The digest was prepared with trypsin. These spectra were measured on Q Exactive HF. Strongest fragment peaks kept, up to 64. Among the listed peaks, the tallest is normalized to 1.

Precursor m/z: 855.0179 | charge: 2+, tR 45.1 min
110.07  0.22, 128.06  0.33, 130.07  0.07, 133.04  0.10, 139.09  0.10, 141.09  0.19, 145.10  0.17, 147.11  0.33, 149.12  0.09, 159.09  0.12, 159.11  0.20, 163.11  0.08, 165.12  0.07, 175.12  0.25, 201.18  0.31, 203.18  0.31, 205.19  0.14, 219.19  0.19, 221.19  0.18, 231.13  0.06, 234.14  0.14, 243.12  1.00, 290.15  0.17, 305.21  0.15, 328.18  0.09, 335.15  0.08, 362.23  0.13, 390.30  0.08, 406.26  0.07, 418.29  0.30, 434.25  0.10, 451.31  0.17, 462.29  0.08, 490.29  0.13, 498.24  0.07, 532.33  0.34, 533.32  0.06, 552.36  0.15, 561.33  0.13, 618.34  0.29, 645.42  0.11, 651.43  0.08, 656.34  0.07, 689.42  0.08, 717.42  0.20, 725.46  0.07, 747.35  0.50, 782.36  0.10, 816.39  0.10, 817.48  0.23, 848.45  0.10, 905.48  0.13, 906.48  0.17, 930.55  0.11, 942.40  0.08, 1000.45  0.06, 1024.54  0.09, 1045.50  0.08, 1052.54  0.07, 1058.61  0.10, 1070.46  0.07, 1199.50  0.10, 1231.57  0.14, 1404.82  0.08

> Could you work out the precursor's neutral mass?
1708.021 Da, i.e. (m/z − 1.00728) × 2.

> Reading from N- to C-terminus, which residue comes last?
K, lysine.

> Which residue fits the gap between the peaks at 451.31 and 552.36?
The spacing comes out at 101.05. That corresponds to threonine (T), residue mass 101.05.

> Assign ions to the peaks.
532.33 [b2]; 418.29 [b1]; 817.48 [b5]; 451.31 [y1]; 305.21 [tag ion]; 552.36 [y2]; 645.42 [b3]; 930.55 [b6]; 1058.61 [b7]; 651.43 [y3]; 390.30 [a1]

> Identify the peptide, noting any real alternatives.
[iTRAQ8plex]-LNIGDLQVTK[iTRAQ8plex]
Certainty: near certain, 99%

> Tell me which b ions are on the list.
b1, b2, b3, b5, b6 and b7.

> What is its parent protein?
26S proteasome non-ATPase regulatory subunit 13 (PSMD13, A0A452DT26), residues 123 to 132 (other genes whose proteins hold it: 3).

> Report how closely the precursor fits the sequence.
Calc. m/z 855.0245, error -7.7 ppm.